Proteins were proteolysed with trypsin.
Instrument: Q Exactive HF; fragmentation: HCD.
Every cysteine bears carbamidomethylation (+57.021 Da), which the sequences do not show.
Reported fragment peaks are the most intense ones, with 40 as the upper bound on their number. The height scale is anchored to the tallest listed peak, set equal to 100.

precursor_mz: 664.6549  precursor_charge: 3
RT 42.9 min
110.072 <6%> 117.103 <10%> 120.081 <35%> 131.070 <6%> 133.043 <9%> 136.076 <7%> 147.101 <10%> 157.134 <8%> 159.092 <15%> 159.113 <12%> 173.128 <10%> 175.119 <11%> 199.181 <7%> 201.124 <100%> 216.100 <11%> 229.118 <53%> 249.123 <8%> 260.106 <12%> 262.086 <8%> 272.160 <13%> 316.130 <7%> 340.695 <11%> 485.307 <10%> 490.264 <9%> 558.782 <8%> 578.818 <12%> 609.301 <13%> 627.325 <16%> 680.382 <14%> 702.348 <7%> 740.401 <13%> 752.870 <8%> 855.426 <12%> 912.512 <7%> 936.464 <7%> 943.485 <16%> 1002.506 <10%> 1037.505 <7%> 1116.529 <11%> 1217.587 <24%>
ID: DIVCTSVTNFDIHDISR [99%]
PTMs: only the fixed ones; Theoretical neutral mass: 1990.9418 Da; Mass error: +0.5 ppm; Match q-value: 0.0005; Neutral mass: 1990.943 Da; Order taken from the database: D1-I2, V3-C4, S6-V7, D14-S16
Identified fragments: 110.072 imm H; 120.081 imm F; 133.043 imm C(cam); 175.119 y1; 201.124 a2; 229.118 b2; 260.106 internal VC; 262.086 internal CT; 490.264 y4; 558.782 y9(2+); 609.301 y10(2+); 627.325 y5; 702.348 y12(2+); 740.401 y6; 752.870 y13(2+); 855.426 y7; 1002.506 y8; 1116.529 y9; 1217.587 y10